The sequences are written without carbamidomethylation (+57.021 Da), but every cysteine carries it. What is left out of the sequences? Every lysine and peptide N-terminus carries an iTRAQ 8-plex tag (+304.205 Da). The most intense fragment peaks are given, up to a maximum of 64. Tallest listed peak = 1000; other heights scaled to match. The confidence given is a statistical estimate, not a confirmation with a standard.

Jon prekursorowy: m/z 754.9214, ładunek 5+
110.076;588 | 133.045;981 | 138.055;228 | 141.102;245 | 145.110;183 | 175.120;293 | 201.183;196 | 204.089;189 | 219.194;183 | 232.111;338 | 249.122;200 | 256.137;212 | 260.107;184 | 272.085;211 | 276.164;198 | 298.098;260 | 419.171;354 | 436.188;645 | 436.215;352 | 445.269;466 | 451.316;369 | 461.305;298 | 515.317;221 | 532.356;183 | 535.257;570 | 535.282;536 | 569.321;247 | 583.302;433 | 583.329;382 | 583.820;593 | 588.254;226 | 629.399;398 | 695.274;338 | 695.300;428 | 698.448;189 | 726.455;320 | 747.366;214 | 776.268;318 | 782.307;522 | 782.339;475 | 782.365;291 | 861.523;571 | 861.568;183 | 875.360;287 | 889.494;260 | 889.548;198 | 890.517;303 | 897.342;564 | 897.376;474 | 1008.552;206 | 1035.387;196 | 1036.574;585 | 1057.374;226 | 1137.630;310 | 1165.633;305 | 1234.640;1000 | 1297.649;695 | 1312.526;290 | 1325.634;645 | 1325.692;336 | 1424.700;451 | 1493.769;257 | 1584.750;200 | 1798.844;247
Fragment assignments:
* 175.120 = y1
* 276.164 = y2
* 419.171 = y3-NH3
* 445.269 = b5^2
* 461.305 = b1
* 515.317 = b2-NH3
* 532.356 = b2
* 535.257 = y4
* 583.329 = b7^2
* 629.399 = b3
* 695.300 = y5
* 726.455 = b4
* 782.339 = y6
* 897.342 = y7
* 1035.387 = y17-H2O^2
* 1036.574 = b6
* 1057.374 = y8
* 1137.630 = a7
* 1165.633 = b7
* 1312.526 = y11
* 1584.750 = b10
* 1798.844 = b12
Match: RAPPYFECVCVDTFDHCPASCN[Deamidated]SCVCTR
P(correct): 45%
Other possibilities: RAPPYFECVCVDTFDHCPASCNSCVCTR at M+1 (confidence 45%)
The extra dalton could be deamidation or an isotope peak.
Neutral mass: 3769.571 Da

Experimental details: Material from Arachis hypogaea was analysed. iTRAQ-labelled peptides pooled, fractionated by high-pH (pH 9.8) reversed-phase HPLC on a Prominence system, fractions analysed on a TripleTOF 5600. Recorded for this sample: run type: fraction series; material: shell; extract: high-pH reversed-phase peptide fraction; itraq channels: mixed treatment conditions. Protease for the digest: trypsin. The experiment used TripleTOF 5600 as its mass spectrometer.